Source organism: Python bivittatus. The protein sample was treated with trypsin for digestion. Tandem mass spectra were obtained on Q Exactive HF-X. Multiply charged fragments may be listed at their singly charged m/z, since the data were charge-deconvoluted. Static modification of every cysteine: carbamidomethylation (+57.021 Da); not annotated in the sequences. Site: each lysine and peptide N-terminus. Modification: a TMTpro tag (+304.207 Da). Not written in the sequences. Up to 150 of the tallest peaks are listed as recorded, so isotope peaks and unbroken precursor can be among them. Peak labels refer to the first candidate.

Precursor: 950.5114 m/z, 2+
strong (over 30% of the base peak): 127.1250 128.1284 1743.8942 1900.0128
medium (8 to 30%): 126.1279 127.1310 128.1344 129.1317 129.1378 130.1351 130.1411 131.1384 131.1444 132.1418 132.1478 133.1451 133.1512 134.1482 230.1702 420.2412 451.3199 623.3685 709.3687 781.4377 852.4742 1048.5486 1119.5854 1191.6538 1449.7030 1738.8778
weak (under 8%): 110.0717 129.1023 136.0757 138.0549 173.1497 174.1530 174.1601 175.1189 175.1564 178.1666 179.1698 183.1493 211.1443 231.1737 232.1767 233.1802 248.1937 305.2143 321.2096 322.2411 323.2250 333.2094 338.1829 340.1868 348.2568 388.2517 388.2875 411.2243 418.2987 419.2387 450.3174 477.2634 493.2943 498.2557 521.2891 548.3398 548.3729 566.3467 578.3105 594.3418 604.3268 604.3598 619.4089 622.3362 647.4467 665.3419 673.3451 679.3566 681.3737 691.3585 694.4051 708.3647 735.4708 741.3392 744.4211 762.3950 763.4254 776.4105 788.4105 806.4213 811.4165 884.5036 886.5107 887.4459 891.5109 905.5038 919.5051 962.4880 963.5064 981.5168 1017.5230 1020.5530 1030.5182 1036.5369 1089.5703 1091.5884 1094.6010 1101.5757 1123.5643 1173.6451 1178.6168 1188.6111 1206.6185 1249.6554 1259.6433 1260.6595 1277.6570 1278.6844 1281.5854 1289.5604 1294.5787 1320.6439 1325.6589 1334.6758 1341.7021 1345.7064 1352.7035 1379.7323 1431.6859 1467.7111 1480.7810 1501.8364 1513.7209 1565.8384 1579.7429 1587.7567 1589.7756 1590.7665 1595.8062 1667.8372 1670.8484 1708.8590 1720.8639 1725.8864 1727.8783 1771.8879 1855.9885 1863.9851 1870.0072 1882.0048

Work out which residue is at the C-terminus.
It is lysine (K).

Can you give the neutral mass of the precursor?
Multiplying (m/z − 1.00728) by 2 gives a neutral mass of 1899.008 Da.

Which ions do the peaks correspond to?
126.13 -> reporter ion, 127.13 -> reporter ion, 127.13 -> reporter ion, 128.13 -> reporter ion, 128.13 -> reporter ion, 129.13 -> reporter ion, 129.14 -> reporter ion, 130.14 -> reporter ion, 130.14 -> reporter ion, 131.14 -> reporter ion, 131.14 -> reporter ion, 132.14 -> reporter ion, 132.15 -> reporter ion, 133.15 -> reporter ion, 133.15 -> reporter ion, 134.15 -> reporter ion, 183.15 -> internal-PI-28, 211.14 -> internal-PI, 305.21 -> whole tag, 340.19 -> internal-PIE, 411.22 -> internal-PIEA, 420.24 -> b1, 451.32 -> y1, 493.29 -> a2, 498.26 -> internal-PIEAS, 521.29 -> b2, 548.34 -> y2-18, 566.35 -> y2, 594.34 -> a3, 604.33 -> b3-18, 622.34 -> b3, 623.37 -> y3, 681.37 -> a4, 691.36 -> b4-18, 694.41 -> y4, 709.37 -> b4, 763.43 -> y5-18, 781.44 -> y5, 788.41 -> b5-18, 806.42 -> b5, 852.47 -> y6, 891.51 -> a6, 919.51 -> b6, 963.51 -> y7-18, 981.52 -> y7, 1020.55 -> a7, 1048.55 -> b7, 1091.59 -> a8, 1094.60 -> y8, 1101.58 -> b8-18, 1119.59 -> b8, 1173.65 -> y9-18, 1178.62 -> a9, 1188.61 -> b9-18, 1191.65 -> y9, 1206.62 -> b9, 1249.66 -> a10, 1259.64 -> b10-18, 1277.66 -> b10, 1278.68 -> y10, 1334.68 -> b11, 1379.73 -> y11, 1431.69 -> b12-18, 1449.70 -> b12, 1480.78 -> y12, 1900.01 -> precursor

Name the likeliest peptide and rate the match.
DTTSPIEASAGDK - 0.99

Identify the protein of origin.
Phosphofurin acidic cluster sorting protein 1 isoform X1 (PACS1, A0A9F5IY60), residues 298 to 310.

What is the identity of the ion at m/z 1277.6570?
Assignment for m/z 1277.6570: b10, i.e. the first 10 residues (DTTSPIEASA), charge 1+.

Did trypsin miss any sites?
There are none.